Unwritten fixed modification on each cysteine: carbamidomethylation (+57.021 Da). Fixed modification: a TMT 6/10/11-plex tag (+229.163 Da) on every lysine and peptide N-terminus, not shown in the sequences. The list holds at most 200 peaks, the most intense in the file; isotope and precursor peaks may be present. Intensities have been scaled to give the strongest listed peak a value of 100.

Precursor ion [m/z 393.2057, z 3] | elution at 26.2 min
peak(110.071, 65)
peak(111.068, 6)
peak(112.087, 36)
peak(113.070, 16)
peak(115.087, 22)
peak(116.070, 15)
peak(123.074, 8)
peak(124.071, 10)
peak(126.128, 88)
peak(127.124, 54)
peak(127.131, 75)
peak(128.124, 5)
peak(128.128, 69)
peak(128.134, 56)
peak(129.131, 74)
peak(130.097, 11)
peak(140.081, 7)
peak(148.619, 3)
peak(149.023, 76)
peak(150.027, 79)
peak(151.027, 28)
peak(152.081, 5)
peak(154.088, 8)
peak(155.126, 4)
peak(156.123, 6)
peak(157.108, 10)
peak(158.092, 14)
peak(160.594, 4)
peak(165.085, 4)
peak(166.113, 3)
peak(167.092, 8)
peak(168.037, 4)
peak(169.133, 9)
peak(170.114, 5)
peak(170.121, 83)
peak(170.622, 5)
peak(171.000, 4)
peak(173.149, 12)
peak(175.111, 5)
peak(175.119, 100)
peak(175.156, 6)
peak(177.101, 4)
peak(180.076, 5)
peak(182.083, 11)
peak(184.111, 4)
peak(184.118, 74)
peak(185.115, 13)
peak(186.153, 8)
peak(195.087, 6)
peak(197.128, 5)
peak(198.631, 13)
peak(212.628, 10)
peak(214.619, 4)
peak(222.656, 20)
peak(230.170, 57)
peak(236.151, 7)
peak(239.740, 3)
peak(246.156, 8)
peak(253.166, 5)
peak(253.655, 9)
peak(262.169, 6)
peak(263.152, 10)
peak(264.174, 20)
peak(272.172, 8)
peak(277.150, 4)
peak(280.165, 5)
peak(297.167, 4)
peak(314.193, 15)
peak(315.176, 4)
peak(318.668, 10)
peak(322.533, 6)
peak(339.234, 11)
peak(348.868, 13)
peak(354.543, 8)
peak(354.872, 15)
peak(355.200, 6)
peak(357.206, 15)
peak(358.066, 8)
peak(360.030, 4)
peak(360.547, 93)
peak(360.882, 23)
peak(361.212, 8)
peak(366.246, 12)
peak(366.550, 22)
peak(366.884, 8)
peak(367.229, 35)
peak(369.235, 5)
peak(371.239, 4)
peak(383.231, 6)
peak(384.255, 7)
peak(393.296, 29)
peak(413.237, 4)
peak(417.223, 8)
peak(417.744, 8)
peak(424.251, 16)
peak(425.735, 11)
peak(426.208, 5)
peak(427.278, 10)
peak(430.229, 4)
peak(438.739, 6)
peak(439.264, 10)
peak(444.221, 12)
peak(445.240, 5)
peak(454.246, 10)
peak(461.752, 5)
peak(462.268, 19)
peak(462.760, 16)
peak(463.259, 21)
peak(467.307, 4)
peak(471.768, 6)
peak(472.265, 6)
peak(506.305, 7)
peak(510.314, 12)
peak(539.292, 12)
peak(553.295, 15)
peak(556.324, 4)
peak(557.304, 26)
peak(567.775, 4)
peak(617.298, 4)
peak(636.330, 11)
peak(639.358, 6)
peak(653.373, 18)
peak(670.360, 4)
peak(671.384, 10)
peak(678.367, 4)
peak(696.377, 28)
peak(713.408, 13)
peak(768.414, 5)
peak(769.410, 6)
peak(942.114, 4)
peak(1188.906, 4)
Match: HGET[Phospho]LRR (prob. 98%)
PTMs: phosphorylation on T4 | Monoisotopic mass: 1176.5968 Da | Precursor error: -1.3 ppm | Explained intensity: 51% | Bonds covered: 6 of 6 | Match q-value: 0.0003 | Precursor neutral mass: 1176.595 Da | Order taken from the database: none
Assigned peaks: [(175.119, "y1"), (360.547, "precursor-H3PO4 3+"), (126.128, "reporter ion"), (127.131, "reporter ion"), (129.131, "reporter ion"), (184.118, "b1 2+"), (128.128, "reporter ion"), (110.071, "H immonium"), (230.170, "intact tag"), (128.134, "reporter ion"), (127.124, "reporter ion"), (112.087, "R-NH3 immonium"), (367.229, "b1"), (360.882, "precursor-H3PO4 3+ isotope"), (222.656, "y3 2+"), (264.174, "y4-H3PO4 2+"), (424.251, "b2"), (357.206, "y6-H3PO4 2+"), (314.193, "y2-NH3"), (553.295, "b3"), (158.092, "y1-NH3"), (713.408, "y6-H3PO4"), (339.234, "a1"), (636.330, "b4-H3PO4"), (212.628, "b2 2+"), (157.108, "y1-H2O"), (427.278, "y3-NH3"), (318.668, "b4-H3PO4 2+"), (361.212, "precursor-H3PO4 3+ 2nd isotope"), (128.124, "reporter ion"), (277.150, "b3 2+"), (166.113, "y2 2+")]

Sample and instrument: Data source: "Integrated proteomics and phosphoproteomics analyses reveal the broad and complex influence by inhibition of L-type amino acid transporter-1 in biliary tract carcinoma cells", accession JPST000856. Taxonomy: Homo sapiens. The peptides come from proteins digested with trypsin. The spectra were recorded on Q Exactive.